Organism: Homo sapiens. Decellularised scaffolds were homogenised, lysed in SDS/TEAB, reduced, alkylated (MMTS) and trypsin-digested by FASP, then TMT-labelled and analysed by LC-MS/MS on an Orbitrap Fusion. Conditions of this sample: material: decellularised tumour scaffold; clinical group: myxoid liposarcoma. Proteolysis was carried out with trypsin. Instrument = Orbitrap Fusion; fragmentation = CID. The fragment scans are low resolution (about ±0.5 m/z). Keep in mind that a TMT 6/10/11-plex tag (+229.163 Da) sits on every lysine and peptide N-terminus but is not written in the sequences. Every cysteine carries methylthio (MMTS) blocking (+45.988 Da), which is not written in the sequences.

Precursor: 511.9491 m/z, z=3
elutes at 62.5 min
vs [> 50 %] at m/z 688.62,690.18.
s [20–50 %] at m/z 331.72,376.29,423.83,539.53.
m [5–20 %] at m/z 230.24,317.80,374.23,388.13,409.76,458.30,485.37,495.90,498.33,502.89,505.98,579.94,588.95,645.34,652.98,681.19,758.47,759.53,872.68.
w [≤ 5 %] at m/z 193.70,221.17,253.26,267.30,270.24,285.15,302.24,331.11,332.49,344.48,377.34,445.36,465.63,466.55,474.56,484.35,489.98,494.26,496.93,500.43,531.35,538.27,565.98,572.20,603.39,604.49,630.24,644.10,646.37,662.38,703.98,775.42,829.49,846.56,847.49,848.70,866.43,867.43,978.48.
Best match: RFEIACYK
Confidence: 0.99
Molecular formula: C64[13C]8H114N14[15N]2O16S2; Calculated mass: 1532.8249 Da; Protein: Ribosome maturation protein SBDS (SBDS, Q9Y3A5); Species: Homo sapiens
Peaks accounted for: 331.72 -> b3^2, 376.29 -> y1, 377.34 -> y1 13C, 388.13 -> b4^2, 423.83 -> b5^2, 498.33 -> b6^2, 539.53 -> y2, 565.98 -> y7-H2O^2, 579.94 -> b7^2, 662.38 -> b3, 688.62 -> y3, 759.53 -> y4, 846.56 -> b5, 847.49 -> b5 13C, 872.68 -> y5